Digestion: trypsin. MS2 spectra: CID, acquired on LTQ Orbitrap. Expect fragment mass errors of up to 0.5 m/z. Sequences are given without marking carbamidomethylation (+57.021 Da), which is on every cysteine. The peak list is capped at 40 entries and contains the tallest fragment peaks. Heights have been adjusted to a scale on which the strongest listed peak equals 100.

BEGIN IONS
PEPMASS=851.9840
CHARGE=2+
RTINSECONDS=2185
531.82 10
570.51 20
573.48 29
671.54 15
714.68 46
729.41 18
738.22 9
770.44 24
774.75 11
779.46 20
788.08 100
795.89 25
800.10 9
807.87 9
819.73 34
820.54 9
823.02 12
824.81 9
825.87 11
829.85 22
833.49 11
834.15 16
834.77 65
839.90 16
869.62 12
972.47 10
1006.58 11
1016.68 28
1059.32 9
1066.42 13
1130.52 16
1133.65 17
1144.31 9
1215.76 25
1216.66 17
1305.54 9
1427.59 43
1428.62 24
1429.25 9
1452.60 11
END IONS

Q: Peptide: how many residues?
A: Residue count: 16.

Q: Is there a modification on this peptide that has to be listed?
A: No, none.

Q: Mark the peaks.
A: 570.51 -> y6 | 671.54 -> y7 +T | 770.44 -> y8 +V | 869.62 -> y9 +V | 1016.68 -> y10 +F | 1215.76 -> y12 +AQ | 1427.59 -> y14 +PD | 714.68 -> y14^2 | 788.08 -> y15^2 +F | 834.77 -> b7 | 1133.65 -> b10 +VVT | 1216.66 -> y12 isotope | 1428.62 -> y14 isotope

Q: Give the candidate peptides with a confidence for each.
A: KFPDAQFVVTGVLGPK
Certainty: secure

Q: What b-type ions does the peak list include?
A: b7 and b10.

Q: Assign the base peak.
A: The m/z 788.08 peak is y15^2, meaning the last 15 residues (FPDAQFVVTGVLGPK), charge 2+.

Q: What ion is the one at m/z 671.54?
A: m/z 671.54, ion y7, the last 7 residues (TGVLGPK), charge 1+.